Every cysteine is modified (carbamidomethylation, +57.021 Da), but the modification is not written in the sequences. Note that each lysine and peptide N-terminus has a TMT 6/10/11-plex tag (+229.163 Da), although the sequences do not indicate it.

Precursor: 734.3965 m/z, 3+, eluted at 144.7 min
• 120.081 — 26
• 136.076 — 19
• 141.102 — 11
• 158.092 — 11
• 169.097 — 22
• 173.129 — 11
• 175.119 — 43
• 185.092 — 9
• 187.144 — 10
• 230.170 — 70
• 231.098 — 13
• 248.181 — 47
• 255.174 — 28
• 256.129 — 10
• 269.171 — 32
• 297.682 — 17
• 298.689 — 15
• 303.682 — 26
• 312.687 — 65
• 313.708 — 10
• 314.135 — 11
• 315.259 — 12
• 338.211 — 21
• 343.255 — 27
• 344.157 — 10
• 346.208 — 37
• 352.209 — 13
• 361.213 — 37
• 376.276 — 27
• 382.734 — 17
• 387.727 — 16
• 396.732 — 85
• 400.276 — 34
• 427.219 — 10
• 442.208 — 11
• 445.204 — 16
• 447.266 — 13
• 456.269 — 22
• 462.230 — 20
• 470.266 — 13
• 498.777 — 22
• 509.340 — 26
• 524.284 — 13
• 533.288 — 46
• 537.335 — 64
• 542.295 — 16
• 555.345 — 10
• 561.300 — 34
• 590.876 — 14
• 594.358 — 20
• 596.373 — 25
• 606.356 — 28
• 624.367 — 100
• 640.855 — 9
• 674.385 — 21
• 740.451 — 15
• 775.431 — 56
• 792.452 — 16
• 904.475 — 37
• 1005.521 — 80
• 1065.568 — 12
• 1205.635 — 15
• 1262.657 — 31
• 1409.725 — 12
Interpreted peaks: y1 = 175.12, y4 = 462.23, y5 = 561.30, y6 = 674.39, y7 = 775.43, y8 = 904.48, y9 = 1005.52, y11 = 1205.64, y12 = 1262.66, y13 = 1409.73, b1 = 343.26, b2 = 400.28, b3 = 537.34, b3²⁺ = 269.17, b4 = 624.37, b4²⁺ = 312.69, b5²⁺ = 361.21, b6 = 792.45, b6²⁺ = 396.73, b7²⁺ = 470.27, b8²⁺ = 498.78, b9²⁺ = 542.30, y1-NH3 = 158.09, y3-NH3 = 344.16, y4-NH3 = 445.20, b4-H2O = 606.36, b4-H2O²⁺ = 303.68, b5-H2O²⁺ = 352.21, b6-H2O²⁺ = 387.73, b9-H2O = 1065.57, b9-H2O²⁺ = 533.29, a1 = 315.26, a3 = 509.34, a4 = 596.37, int(PA-CO) = 141.10, int(PA) = 169.10, int(SP) = 185.09, int(TE) = 231.10, int(SPA) = 256.13, F immonium = 120.08, cleaved tag = 230.17
Possible sequences:
  LGHSPAFGSITETIVTGER (99%)
Modified residues: only the fixed ones | Monoisotopic mass: 2200.1691 Da | Matched intensity: 76% | From protein: Leucine-rich repeat transmembrane protein FLRT3 (FLRT3, Q9NZU0) | Location: 443-461 | Neutral mass: 2200.168 Da | Residues the ladder does not order: T16-E18

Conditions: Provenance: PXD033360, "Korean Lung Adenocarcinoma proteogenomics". Sample organism: Homo sapiens. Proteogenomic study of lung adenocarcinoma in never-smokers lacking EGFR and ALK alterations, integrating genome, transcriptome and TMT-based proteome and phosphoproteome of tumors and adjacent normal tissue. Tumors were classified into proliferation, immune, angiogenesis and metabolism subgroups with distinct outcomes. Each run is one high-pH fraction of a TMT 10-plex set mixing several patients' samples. Recorded for this sample: material: lung tissue; clinical group: never-smoker lung adenocarcinoma without EGFR or ALK alteration; extract: tryptic peptides, high-pH reversed-phase fraction, global proteome; fraction: 3. Proteins were subjected to digestion with trypsin. Fragment spectra were generated by HCD and measured on Q Exactive.